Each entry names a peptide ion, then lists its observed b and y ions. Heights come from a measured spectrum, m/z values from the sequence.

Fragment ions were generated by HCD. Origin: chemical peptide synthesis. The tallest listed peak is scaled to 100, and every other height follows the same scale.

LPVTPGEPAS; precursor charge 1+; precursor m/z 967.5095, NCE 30
```text
211.144 -> 6 (b2)
274.140 -> 37 (y3)
411.260 -> 22 (b4)
557.257 -> 100 (y6)
658.304 -> 23 (y7)
694.377 -> 33 (b7)
862.467 -> 6 (b9)
```

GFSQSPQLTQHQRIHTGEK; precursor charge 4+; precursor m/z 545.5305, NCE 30
```text
147.113 -> 9 (y1)
205.097 -> 36 (b2)
292.129 -> 8 (b3)
333.177 -> 4 (y3)
369.200 -> 1 (y9^3)
434.225 -> 8 (y4)
445.569 -> 1 (y11^3)
483.264 -> 3 (y12^3)
484.767 -> 6 (y8^2)
525.950 -> 4 (y13^3)
553.297 -> 18 (y9^2)
558.301 -> 100 (y14^3)
571.283 -> 4 (y5)
587.311 -> 63 (y15^3)
617.326 -> 13 (y10^2)
629.998 -> 4 (y16^3)
635.322 -> 3 (b17^3)
659.008 -> 10 (y17^3)
667.850 -> 44 (y11^2)
684.367 -> 3 (y6)
724.392 -> 51 (y12^2)
788.421 -> 23 (y13^2)
836.948 -> 97 (y14^2)
880.464 -> 70 (y15^2)
968.527 -> 1 (y8)
1105.586 -> 2 (y9)
```

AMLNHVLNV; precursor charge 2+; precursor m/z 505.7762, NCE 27
```text
118.086 -> 35 (y1)
203.085 -> 54 (b2)
232.129 -> 78 (y2)
316.169 -> 5 (b3)
333.673 -> 3 (b6^2)
345.213 -> 7 (y3)
390.215 -> 5 (b7^2)
404.737 -> 4 (y7^2)
430.212 -> 3 (b4)
444.282 -> 1 (y4)
447.237 -> 22 (b8^2)
470.258 -> 5 (y8^2)
567.271 -> 23 (b5)
581.341 -> 8 (y5)
666.339 -> 71 (b6)
695.383 -> 19 (y6)
779.423 -> 100 (b7)
808.468 -> 66 (y7)
893.466 -> 57 (b8)
939.508 -> 5 (y8)
```

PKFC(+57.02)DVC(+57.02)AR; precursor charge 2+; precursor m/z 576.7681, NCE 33
```text
175.119 -> 7 (y1)
226.155 -> 29 (b2)
246.156 -> 2 (y2)
373.223 -> 11 (b3)
406.187 -> 5 (y3)
464.194 -> 2 (y7^2)
505.255 -> 22 (y4)
528.242 -> 34 (y8^2)
533.254 -> 2 (b4)
620.282 -> 13 (y5)
648.281 -> 3 (b5)
780.313 -> 36 (y6)
927.381 -> 100 (y7)
1055.476 -> 11 (y8)
```

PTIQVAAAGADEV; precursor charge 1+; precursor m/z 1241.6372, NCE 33
```text
199.108 -> 27 (b2)
312.192 -> 20 (b3)
440.250 -> 100 (b4)
539.319 -> 42 (b5)
610.356 -> 25 (b6)
681.393 -> 17 (b7)
752.430 -> 7 (b8)
809.452 -> 6 (b9)
```

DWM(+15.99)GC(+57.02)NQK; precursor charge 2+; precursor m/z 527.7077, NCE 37
```text
147.113 -> 22 (y1)
275.126 -> 9 (y4^2)
275.171 -> 9 (y2)
302.114 -> 38 (b2)
389.214 -> 34 (y3)
449.149 -> 5 (b3)
549.245 -> 22 (y4)
606.266 -> 100 (y5)
753.302 -> 54 (y6)
```

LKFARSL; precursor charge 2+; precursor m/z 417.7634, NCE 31
```text
242.186 -> 4 (b2)
361.221 -> 12 (y6^2)
389.255 -> 2 (b3)
446.272 -> 13 (y4)
593.341 -> 100 (y5)
721.436 -> 13 (y6)
```

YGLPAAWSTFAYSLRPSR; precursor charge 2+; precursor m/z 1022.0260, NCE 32
```text
175.119 -> 12 (y1)
221.092 -> 8 (b2)
334.176 -> 4 (b3)
359.204 -> 20 (y3)
515.305 -> 4 (y4)
573.303 -> 6 (b6)
642.838 -> 6 (y11^2)
735.878 -> 8 (y12^2)
759.382 -> 4 (b7)
771.397 -> 8 (y13^2)
846.414 -> 10 (b8)
855.442 -> 100 (y15^2)
911.984 -> 8 (y16^2)
940.494 -> 10 (y17^2)
1096.590 -> 6 (y9)
1197.637 -> 4 (y10)
1284.670 -> 12 (y11)
1470.749 -> 10 (y12)
1541.786 -> 6 (y13)
1684.848 -> 8 (b15)
```

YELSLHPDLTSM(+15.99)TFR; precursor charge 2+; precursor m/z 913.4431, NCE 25
```text
175.119 -> 5 (y1)
293.113 -> 6 (b2)
406.197 -> 5 (b3)
423.235 -> 2 (y3)
493.229 -> 6 (b4)
542.261 -> 2 (y9^2)
606.313 -> 6 (b5)
610.790 -> 21 (y10^2)
667.332 -> 3 (y11^2)
710.848 -> 13 (y12^2)
743.372 -> 53 (b6)
767.390 -> 25 (y13^2)
831.911 -> 3 (y14^2)
871.434 -> 5 (y7)
955.452 -> 4 (b8)
986.461 -> 3 (y8)
1068.536 -> 4 (b9)
1083.514 -> 100 (y9)
1220.573 -> 32 (y10)
1651.767 -> 3 (b14)
```